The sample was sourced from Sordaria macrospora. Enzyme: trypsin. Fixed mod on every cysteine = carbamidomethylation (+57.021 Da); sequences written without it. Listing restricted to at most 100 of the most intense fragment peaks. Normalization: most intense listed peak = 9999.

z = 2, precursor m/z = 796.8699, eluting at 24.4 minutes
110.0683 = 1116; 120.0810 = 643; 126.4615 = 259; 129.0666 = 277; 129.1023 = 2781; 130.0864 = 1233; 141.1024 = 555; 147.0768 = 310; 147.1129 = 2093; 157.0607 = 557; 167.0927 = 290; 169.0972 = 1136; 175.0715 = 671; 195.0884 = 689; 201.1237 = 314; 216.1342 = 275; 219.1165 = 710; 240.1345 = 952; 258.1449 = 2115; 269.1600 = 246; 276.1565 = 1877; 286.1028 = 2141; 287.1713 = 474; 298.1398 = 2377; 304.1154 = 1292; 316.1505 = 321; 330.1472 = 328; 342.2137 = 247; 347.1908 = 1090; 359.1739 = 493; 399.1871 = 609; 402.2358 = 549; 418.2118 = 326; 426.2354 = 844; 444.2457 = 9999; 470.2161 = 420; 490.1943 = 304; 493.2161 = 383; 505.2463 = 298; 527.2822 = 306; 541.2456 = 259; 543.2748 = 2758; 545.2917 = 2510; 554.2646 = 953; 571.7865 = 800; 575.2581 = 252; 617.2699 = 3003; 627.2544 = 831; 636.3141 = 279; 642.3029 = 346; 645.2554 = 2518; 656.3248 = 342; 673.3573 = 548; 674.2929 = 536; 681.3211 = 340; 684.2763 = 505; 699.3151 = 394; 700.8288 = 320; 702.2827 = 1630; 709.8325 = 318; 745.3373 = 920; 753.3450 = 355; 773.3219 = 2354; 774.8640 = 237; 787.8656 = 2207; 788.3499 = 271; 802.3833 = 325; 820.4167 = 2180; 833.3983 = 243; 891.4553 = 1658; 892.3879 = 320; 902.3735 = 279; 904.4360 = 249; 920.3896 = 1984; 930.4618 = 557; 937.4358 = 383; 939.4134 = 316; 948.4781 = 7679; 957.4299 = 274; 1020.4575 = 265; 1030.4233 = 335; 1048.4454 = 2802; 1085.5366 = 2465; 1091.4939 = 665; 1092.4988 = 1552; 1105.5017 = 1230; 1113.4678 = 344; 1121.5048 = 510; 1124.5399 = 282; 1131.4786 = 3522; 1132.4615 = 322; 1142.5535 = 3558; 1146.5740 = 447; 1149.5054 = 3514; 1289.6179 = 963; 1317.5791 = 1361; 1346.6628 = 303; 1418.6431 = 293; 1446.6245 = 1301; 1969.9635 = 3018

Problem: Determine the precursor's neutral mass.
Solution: It comes to 1591.725 Da, via (m/z − 1.00728) × 2.

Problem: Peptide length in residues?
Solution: Number of residues: 15.

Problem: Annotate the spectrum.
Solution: y1 +K = 147.11; y2 +E = 276.16; y3 +A = 347.19; y4 +P = 444.25; y5 +T = 545.29; y6 +Q = 673.36; y7 +F = 820.42; y8 +A = 891.46; y9 +G = 948.48; y10 +H = 1085.54; y10++ = 543.27; y11 +G = 1142.55; y11++ = 571.79; y12 +F = 1289.62; y13 +E = 1418.64; y13++ = 709.83; y14++ +S = 753.35; b2 +SS = 175.07; b3 +E = 304.12; b6 +FGH = 645.26; b7 +G = 702.28; b8 +A = 773.32; b9 +F = 920.39; b10 +Q = 1048.45; b11 +T = 1149.51; b11++ = 575.26; b13 +PA = 1317.58; b14 +E = 1446.62; y1-H2O = 129.10; y1-NH3 = 130.09; y2-H2O = 258.14; y4-H2O = 426.24; y5-H2O = 527.28; y6-NH3 = 656.32; y9-H2O = 930.46; y11-H2O = 1124.54; y12-H2O++ = 636.31; y13-H2O++ = 700.83; b2-H2O = 157.06; b3-H2O = 286.10; b5-H2O = 490.19; b6-H2O = 627.25; b7-H2O = 684.28; b9-H2O = 902.37; b10-H2O = 1030.42; b11-H2O = 1131.48; b11-NH3 = 1132.46; a2 = 147.08; a6 = 617.27; a7 = 674.29; a9 = 892.39; a10 = 1020.46; a11 = 1121.50; p-H2O++ = 787.87; p-NH3++ = 788.35; int. GA = 129.07; int. PA-CO = 141.10; int. GH-CO = 167.09; int. PA = 169.10; int. GH = 195.09; int. PAE = 298.14; int. TPAE = 399.19; imm. F = 120.08

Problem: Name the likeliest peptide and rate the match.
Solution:
1. SSEFGHGAFQTPAEK (confident, 99%)

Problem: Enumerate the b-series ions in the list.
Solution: b2, b3, b6, b7, b8, b9, b10, b11, b13 and b14.

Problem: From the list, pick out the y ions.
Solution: y1, y2, y3, y4, y5, y6, y7, y8, y9, y10, y11, y12, y13 and y14.